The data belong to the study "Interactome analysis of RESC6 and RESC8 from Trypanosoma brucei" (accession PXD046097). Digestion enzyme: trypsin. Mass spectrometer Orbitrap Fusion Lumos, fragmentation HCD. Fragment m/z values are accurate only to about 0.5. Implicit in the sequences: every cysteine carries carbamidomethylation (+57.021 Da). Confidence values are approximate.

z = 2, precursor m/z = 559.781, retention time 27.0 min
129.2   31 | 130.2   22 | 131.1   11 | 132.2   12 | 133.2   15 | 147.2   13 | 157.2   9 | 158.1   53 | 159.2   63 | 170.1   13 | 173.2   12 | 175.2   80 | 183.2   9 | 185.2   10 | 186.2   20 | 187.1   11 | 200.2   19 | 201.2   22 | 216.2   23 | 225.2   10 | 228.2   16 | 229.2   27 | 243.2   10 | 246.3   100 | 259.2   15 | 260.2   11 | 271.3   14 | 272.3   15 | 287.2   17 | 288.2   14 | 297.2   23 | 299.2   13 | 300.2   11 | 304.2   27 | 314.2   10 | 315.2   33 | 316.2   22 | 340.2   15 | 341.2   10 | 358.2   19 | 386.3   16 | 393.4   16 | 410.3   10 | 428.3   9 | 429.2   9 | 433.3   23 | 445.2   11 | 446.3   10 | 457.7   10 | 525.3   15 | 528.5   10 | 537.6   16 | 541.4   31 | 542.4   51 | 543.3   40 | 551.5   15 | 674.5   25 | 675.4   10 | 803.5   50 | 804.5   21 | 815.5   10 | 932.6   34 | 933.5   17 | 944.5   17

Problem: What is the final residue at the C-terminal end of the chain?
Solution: Arginine, symbol R.

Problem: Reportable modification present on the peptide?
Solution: Negative.

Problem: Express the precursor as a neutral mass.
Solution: 1117.547 Da, calculated as (m/z − 1.00728) × 2.

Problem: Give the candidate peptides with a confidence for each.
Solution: WEEIKEER
ID confidence: confident

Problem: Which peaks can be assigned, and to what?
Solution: y1 (175.2), y6 (803.5), y7 (932.6), y2 (304.2), y5 (674.5), y3 (433.3), b2 (316.2), y6 isotope (804.5), y2-NH3 (287.2), y7 isotope (933.5), b7 (944.5), b3 (445.2), y5 isotope (675.4), b6 (815.5), y1-H2O (157.2)

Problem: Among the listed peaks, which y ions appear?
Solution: y1, y2, y3, y5, y6 and y7.

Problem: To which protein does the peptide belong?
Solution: Enoyl-CoA hydratase/isomerase domain-containing protein (Tb11.01.1910, Q383R4), residues 868 to 875.